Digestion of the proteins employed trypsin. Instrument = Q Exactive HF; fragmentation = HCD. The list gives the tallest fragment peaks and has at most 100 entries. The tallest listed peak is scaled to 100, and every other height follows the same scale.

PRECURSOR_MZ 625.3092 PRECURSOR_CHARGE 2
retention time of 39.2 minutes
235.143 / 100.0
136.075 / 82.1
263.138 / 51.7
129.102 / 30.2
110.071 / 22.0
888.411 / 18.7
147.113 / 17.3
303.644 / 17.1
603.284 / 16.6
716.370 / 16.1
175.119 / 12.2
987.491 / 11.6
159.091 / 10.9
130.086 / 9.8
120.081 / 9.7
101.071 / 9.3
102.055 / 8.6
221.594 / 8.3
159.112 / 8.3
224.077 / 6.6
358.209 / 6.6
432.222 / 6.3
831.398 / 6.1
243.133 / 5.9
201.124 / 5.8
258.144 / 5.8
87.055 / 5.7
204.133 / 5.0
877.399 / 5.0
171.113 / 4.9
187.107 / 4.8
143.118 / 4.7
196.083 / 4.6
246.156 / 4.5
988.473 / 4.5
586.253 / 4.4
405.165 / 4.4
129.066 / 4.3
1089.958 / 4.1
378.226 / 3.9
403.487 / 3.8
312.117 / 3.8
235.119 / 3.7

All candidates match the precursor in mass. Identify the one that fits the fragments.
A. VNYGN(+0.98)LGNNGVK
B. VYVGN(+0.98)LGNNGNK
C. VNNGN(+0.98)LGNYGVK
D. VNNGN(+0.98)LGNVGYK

Best fit: B
Matching the b and y ions to the spectrum gives 1 for A, 8 for B, 1 for C and 1 for D.

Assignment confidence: almost certain, 99%
Fragment ions:
immonium N 87.055
y1-H2O 129.102
y1-NH3 130.086
immonium Y 136.075
int LG-CO 143.118
y1 147.113
int LG 171.113
a2 235.143
b2 263.138
y4 432.222
y6-NH3 586.253
y6 603.284
y7 716.370
y8 831.398
y9 888.411
y10 987.491